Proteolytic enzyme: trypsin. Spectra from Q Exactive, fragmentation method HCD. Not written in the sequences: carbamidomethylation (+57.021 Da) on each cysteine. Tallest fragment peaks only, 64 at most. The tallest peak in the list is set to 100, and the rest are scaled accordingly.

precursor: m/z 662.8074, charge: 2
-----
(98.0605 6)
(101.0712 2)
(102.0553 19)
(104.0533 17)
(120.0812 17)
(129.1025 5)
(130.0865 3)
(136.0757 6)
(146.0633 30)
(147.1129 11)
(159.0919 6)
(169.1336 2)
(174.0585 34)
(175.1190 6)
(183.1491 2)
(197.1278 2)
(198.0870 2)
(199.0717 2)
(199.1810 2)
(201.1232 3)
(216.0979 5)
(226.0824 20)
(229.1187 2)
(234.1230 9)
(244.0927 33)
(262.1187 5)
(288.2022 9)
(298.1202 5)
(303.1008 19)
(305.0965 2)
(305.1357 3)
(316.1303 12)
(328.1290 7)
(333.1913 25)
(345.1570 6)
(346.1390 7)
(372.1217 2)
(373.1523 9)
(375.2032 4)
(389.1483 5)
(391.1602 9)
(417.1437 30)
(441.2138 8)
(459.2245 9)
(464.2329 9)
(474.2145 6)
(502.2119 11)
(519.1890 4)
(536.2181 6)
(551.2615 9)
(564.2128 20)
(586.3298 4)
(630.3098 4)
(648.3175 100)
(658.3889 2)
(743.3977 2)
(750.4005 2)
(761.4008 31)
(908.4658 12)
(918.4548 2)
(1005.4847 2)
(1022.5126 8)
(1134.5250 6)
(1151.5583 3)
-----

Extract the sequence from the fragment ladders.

The precursor m/z of 662.8074 at charge 2+ translates to a neutral mass of 1323.600 Da.

y series, C-terminal end first, starting from the mass of water plus a proton (19.018):
y1 147.1129: +128.0951 = K
y2 333.1913: +186.0784 = W
y3 464.2329: +131.0416 = M
y4 551.2615: +87.0286 = S
y5 648.3175: +97.0560 = P
y6 761.4008: +113.0833 = L/I
y7 908.4658: +147.0650 = F
y8 1022.5126: +114.0468 = N
y9 1151.5583: +129.0457 = E
Beyond the last y ion, up to the whole peptide (MH+): 173.05 = M with the terminal +42.01

b fragments, read from the N-terminus, starting with one proton (1.007):
b1 174.0585: +173.0512 = M with the terminal +42.01
b2 303.1008: +129.0423 = E
b3 417.1437: +114.0429 = N
b4 564.2128: +147.0691 = F

The matched peptide is [+42.0106]-MENFLPSMWK, calculated mass 1323.599 Da. The steps do not tell L from I, so the letters chosen there are not shown by the ladders.

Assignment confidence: 99%
Ion assignments: y(1) 147.1129; y(2) 333.1913; y(3) 464.2329; y(4) 551.2615; y(5) 648.3175; y(6) 761.4008; y(7) 908.4658; y(8) 1022.5126; y(9) 1151.5583; b(1) 174.0585; b(2) 303.1008; b(3) 417.1437; b(4) 564.2128; y(1)-18 129.1025; y(1)-17 130.0865; y(5)-18 630.3098; y(6)-18 743.3977; y(8)-17 1005.4847; y(9)-17 1134.5250; a(1) 146.0633; a(3) 389.1483; a(4) 536.2181; EN-28 internal 216.0979; EN-18 internal 226.0824; NF-28 internal 234.1230; EN internal 244.0927; NF internal 262.1187; PSM-18 internal 298.1202; PSM internal 316.1303; ENF-18 internal 373.1523; NFL internal 375.2032; ENF internal 391.1602; PSMW internal 502.2119; Imm-E 102.0553; Imm-M 104.0533; Imm-F 120.0812; Imm-W 159.0919